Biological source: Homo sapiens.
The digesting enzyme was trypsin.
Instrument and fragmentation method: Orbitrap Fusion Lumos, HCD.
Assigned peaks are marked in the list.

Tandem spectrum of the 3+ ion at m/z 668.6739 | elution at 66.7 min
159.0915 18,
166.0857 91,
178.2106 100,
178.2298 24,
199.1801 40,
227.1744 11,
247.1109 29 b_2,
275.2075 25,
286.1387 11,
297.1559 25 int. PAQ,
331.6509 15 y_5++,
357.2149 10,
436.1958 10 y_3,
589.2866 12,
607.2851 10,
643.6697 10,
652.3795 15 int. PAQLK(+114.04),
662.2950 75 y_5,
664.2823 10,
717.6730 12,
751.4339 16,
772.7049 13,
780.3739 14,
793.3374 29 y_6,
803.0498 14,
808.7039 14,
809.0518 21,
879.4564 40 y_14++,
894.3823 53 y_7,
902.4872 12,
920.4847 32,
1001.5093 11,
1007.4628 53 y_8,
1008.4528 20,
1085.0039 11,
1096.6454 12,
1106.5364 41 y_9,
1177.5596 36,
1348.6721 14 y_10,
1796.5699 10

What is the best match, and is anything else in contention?
VM(+15.99)PAQLK(+114.04)VLTMPETC(+57.02)R - secure, 99%

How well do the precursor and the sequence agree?
Theoretical m/z = 668.6740, thus error = -0.2 ppm.

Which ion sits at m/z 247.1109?
The ion b_2 accounts for m/z 247.1109: the first 2 residues (VM), charge 1+.

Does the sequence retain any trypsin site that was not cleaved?
No.

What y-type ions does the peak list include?
y3, y5, y6, y7, y8, y9, y10 and y14.